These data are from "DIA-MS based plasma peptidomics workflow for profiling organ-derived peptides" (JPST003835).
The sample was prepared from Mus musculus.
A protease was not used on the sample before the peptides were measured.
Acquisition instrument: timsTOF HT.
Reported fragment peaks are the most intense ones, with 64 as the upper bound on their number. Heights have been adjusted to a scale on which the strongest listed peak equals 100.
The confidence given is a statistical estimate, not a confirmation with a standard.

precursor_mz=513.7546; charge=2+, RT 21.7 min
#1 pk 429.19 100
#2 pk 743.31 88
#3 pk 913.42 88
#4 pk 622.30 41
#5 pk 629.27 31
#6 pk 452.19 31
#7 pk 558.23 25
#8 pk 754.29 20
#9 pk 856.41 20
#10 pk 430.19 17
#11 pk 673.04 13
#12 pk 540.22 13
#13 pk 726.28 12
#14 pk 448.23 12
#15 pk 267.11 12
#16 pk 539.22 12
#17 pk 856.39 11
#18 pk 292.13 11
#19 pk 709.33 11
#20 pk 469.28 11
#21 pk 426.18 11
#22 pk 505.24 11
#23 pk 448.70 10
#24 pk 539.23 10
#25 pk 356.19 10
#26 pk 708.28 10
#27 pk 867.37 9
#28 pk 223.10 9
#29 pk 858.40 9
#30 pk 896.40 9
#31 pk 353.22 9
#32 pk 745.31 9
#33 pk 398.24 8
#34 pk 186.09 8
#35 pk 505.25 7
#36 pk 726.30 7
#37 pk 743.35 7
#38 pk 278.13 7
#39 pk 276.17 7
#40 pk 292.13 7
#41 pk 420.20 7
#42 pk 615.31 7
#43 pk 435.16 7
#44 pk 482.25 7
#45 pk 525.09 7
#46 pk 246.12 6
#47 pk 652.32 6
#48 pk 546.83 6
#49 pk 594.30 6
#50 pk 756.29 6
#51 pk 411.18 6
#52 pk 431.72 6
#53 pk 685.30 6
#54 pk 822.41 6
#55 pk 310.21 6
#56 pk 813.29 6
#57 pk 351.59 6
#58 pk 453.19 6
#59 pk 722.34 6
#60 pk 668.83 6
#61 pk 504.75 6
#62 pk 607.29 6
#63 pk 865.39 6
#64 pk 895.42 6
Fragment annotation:
y2: 292.13
y3: 429.19
y4: 558.23
y5: 629.27
y6: 743.31
y7: 856.39
y8: 913.42
b4: 398.24
b5: 469.28
b8: 822.41
y3-H2O: 411.18
y4-H2O: 540.22
y6-NH3: 726.28
y8-H2O: 895.42
y8-NH3: 896.40
y8-NH3^2: 448.70
precursor-H2O^2: 504.75
precursor-NH3^2: 505.24
internal-EH: 267.11
internal-GINA: 356.19
Assignment: IGINAEHSW (very strong)
Modified residues: none
Precursor mass error: +1.6 ppm
Intensity explained: 53%
Cleavages seen: 8 of 8
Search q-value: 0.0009
Species: Mus musculus
Neutral mass: 1025.495 Da